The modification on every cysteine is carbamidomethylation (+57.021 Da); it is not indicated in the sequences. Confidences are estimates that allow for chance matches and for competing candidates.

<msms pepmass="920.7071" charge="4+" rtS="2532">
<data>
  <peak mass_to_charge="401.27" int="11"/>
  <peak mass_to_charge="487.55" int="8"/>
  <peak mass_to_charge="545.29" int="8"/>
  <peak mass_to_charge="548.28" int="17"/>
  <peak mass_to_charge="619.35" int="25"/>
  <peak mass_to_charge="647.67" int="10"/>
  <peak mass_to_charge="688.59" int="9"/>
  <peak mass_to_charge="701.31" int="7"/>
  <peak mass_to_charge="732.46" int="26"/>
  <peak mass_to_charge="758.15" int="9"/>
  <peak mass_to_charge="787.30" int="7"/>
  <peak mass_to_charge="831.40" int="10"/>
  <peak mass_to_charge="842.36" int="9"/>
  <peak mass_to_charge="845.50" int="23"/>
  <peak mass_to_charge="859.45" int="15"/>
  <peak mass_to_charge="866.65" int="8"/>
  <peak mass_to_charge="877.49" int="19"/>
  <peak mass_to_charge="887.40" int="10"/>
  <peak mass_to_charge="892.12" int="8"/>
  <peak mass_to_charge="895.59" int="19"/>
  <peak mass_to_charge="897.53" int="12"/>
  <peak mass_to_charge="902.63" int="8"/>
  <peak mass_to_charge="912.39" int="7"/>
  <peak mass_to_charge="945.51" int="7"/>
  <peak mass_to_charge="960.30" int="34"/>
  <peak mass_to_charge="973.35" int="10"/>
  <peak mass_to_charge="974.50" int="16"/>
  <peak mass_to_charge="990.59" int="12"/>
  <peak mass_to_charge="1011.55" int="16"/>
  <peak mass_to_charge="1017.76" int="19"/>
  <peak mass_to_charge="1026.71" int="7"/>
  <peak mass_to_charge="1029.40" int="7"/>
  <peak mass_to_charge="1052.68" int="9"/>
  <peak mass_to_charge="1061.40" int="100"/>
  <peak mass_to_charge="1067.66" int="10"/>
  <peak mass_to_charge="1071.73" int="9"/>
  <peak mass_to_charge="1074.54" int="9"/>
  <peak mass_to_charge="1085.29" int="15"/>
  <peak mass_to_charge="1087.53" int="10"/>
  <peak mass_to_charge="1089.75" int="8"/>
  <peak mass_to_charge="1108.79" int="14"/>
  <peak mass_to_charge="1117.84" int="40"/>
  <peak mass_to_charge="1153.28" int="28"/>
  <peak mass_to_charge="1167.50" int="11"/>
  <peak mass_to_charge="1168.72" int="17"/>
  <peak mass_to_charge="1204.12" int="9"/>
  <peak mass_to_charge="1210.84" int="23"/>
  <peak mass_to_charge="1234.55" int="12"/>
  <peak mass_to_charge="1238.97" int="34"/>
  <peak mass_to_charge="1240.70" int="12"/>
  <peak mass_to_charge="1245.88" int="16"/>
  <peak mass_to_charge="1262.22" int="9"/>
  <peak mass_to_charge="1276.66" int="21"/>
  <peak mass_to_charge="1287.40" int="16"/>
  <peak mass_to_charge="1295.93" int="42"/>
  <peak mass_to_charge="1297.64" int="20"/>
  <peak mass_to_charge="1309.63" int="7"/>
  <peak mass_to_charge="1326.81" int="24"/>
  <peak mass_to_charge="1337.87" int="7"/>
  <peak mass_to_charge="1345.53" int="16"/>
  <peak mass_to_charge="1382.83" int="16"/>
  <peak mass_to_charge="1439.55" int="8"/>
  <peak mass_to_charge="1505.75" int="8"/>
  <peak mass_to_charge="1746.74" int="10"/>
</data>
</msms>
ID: YALNNDSVLVNGDAISDEQRPIGMFDILAFPER - confident
Mods: none | Molecular formula: C162H251N43O53S | Precursor error: +0.1 ppm | Share of listed intensity explained: 57% | Backbone bonds with an ion: 17 of 32 | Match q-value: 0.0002 | Order taken from the database: Y1-V8, V10-N11, P21-D26, P31-R33
Fragment annotation: y_3 +PER at 401.27, y_4 +F at 548.28, y_5 +A at 619.35, y_6 +L at 732.46, y_7 +I at 845.50, y_13 at 1505.75, y_14 2+ +R at 831.40, y_15 2+ +Q at 895.59, y_16 2+ +E at 960.30, y_17 2+ +D at 1017.76, y_18 2+ +S at 1061.40, y_19 2+ +I at 1117.84, y_20 2+ +A at 1153.28, y_21 2+ +D at 1210.84, y_22 2+ +G at 1238.97, y_24 2+ +VN at 1345.53, y_24 3+ at 897.53, b_8 at 877.49, b_9 +L at 990.59, b_13 2+ at 688.59, y_19-H2O 2+ at 1108.79, b_8-H2O at 859.45, b_24 2+ or y_23-H2O 2+ at 1287.40, y_23 2+ or y_11 at 1295.93

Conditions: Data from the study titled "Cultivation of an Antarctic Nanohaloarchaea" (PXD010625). Sample details: run type: fraction series; organism: Candidatus Nanohaloarchaeum antarcticus with Halorubrum lacusprofundi (enrichment co-culture); material: cells (whole cell protein extract); extract: SDS-PAGE gel slice, in-gel trypsin digest; fraction: gel slice below 52 kDa. Digestion enzyme: trypsin. The mass spectrometer was Orbitrap Fusion Lumos. The fragment scans are low resolution (about ±0.5 m/z).